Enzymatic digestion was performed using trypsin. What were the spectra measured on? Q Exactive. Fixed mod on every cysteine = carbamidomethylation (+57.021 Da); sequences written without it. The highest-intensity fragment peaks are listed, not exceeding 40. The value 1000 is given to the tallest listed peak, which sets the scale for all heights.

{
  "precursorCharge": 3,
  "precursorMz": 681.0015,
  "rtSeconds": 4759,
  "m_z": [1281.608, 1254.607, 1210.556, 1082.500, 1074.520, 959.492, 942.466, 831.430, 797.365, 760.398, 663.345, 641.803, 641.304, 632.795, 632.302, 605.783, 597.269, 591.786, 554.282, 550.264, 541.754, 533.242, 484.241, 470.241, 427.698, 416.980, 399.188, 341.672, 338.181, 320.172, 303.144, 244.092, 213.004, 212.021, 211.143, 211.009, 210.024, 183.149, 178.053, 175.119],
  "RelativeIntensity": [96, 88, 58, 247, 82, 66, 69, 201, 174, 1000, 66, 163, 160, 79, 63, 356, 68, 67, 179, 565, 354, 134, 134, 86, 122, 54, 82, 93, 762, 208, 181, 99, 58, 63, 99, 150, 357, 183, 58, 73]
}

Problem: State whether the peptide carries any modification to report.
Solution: Yes. Present: deamidation on N6.

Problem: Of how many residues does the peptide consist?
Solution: 17 residues.

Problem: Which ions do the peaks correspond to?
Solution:
175.119 y1 +R
338.181 y2 +Y
550.264 y4 +PD
663.345 y5 +L
760.398 y6 +P
831.430 y7 +A
959.492 y8 +Q
1074.520 y9 +D
320.172 b2 +YR
554.282 b4 +PH
341.672 b5²⁺ +Q
797.365 b6 +N[+0.9840]
399.188 b6²⁺
427.698 b7²⁺ +G
484.241 b8²⁺ +I
1082.500 b9 +D
541.754 b9²⁺
1210.556 b10 +Q
605.783 b10²⁺
641.304 b11²⁺ +A
942.466 y8-NH3
303.144 b2-NH3
597.269 b10-NH3²⁺
632.302 b11-H2O²⁺
183.149 PL-CO internal
211.143 PL internal
244.092 QN[+0.9840] internal
641.803 b11²⁺ 13C

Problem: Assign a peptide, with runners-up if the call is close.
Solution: YRPHQN[+0.9840]GIDQAPLPDYR
Chance of being right: 99%
Could also be: -

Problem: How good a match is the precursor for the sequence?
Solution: The calculated m/z equals 681.0011; accordingly, the error equals +0.7 ppm.